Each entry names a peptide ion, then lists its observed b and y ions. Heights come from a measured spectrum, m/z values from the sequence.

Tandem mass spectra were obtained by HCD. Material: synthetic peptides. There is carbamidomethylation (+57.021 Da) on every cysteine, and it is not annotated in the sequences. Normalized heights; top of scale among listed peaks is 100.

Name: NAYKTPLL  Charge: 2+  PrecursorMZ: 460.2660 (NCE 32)
BEGIN PEAKS
132.102 <100> <y1>;
186.087 <53> <b2>;
245.186 <17> <y2>;
338.177 <10> <b6++>;
342.239 <83> <y3>;
349.151 <21> <b3>;
443.286 <26> <y4>;
477.246 <7> <b4>;
571.381 <27> <y5>;
578.293 <25> <b5>;
675.346 <11> <b6>;
734.445 <25> <y6>;
788.430 <11> <b7>;
805.482 <3> <y7>
END PEAKS

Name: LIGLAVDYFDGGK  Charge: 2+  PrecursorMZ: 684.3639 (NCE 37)
BEGIN PEAKS
147.113 <10> <y1>;
204.134 <12> <y2>;
227.175 <63> <b2>;
261.156 <87> <y3>;
284.197 <100> <b3>;
376.183 <67> <y4>;
397.281 <2> <b4>;
468.318 <1> <b5>;
523.251 <59> <y5>;
686.314 <55> <y6>;
801.341 <47> <y7>;
900.410 <30> <y8>;
971.447 <35> <y9>;
1084.531 <5> <y10>;
1141.552 <33> <y11>;
1254.636 <2> <y12>
END PEAKS

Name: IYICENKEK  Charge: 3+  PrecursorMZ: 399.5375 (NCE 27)
BEGIN PEAKS
147.113 <12> <y1>;
259.650 <2> <y4++>;
276.155 <6> <y2>;
277.155 <35> <b2>;
324.172 <1> <y5++>;
404.187 <62> <y6++>;
404.250 <7> <y3>;
460.729 <98> <y7++>;
461.229 <50> <b7++>;
518.293 <13> <y4>;
525.750 <1> <b8++>;
542.261 <84> <y8++>;
550.269 <1> <b4>;
647.336 <27> <y5>;
793.355 <1> <b6>;
807.367 <100> <y6>;
920.451 <8> <y7>;
921.450 <4> <b7>
END PEAKS

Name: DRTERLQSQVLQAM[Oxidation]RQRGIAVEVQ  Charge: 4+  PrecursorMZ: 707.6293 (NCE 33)
BEGIN PEAKS
147.076 <100> <y1>;
246.145 <22> <y2>;
272.135 <5> <b2>;
329.667 <8> <b5++>;
373.183 <1> <b3>;
386.209 <2> <b6++>;
450.238 <2> <b7++>;
502.226 <4> <b4>;
557.784 <3> <b9++>;
558.286 <1> <b14+++>;
571.986 <2> <y15+++>;
578.333 <6> <y10++>;
607.318 <7> <b10++>;
614.672 <2> <y16+++>;
658.377 <3> <y6>;
663.860 <11> <b11++>;
686.369 <6> <y18+++>;
687.370 <55> <y12++>;
727.889 <3> <b12++>;
763.408 <2> <b13++>;
771.411 <2> <b6>;
807.941 <2> <y14++>;
852.794 <4> <y22+++>;
861.458 <5> <b22+++>
END PEAKS

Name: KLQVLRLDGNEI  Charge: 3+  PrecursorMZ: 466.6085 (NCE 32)
BEGIN PEAKS
132.102 <100> <y1>;
185.626 <1> <b3++>;
242.186 <14> <b2>;
261.145 <1> <y2>;
369.753 <8> <b6++>;
370.245 <13> <b3>;
426.295 <3> <b7++>;
469.313 <9> <b4>;
483.808 <25> <b8++>;
512.319 <18> <b9++>;
569.341 <92> <b10++>;
582.397 <2> <b5>;
633.862 <50> <b11++>;
738.498 <2> <b6>;
966.609 <1> <b8>;
1023.631 <1> <b9>;
1137.674 <5> <b10>
END PEAKS